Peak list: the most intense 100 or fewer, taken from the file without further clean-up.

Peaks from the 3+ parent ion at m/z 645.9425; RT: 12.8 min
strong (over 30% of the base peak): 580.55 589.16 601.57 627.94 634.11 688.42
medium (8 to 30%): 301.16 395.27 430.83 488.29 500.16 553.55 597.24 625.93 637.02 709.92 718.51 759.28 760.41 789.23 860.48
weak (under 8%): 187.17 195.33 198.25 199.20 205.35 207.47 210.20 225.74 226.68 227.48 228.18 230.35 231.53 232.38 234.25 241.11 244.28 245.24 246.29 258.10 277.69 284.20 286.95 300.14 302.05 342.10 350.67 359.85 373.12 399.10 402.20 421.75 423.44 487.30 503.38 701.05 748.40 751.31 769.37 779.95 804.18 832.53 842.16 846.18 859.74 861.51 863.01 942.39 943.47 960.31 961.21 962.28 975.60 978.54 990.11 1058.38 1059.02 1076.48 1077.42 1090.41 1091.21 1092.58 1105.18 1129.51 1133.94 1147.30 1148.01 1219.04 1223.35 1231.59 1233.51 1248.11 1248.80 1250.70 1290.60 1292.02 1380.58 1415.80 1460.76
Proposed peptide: (tmt)-GDTSQAADDSASTTGS(ph)R [0.95]
PTMs: a TMT 6/10/11-plex tag on the N-terminus and phosphorylation on S16
Formula: C68[13C]4H120N22[15N]O37P
Monoisotopic mass: 1934.8058 Da
Error: -0.0 ppm
Backbone bonds with an ion: 10 of 16
Protein: Zinc finger and BTB domain-containing protein 1 (ZBTB1, Q9Y2K1)
Residues the ladder does not order: G1-Q5, S12-T13, S16-R17
Assigned peaks:
y3-H3PO4 or y5(2+)	301.16
y2	342.10
b5(2+)	359.85
b6(2+)	395.27
y3	399.10
b7(2+)	430.83
b8(2+)	488.29
y4	500.16
b10-H2O(2+)	580.55
b10(2+)	589.16
y5 or y12-NH3(2+)	601.57
y6	688.42
b13-H2O(2+)	709.92
y7	759.28
b14-H2O(2+)	760.41
b6	789.23
y8	846.18
b7	860.48
b7 M+1	861.51
y9	961.21
y9 M+1	962.28
b8	975.60
y10	1076.48
y10 M+1	1077.42

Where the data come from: In terms of species, the sample is from Homo sapiens. Conditions of this sample: strain: ALL-5 primary acute lymphoblastic leukemia cells; material: cells (G1 phase, elutriated); health: acute lymphoblastic leukemia; medium: Iscove's Modified Dulbecco's Medium with supplements; extract: phosphopeptide enriched (TiO2 and Fe-NTA). Digestion: trypsin. What were the spectra measured on? Orbitrap Fusion Lumos. Fragments were measured at unit resolution, so match them within 0.5 m/z.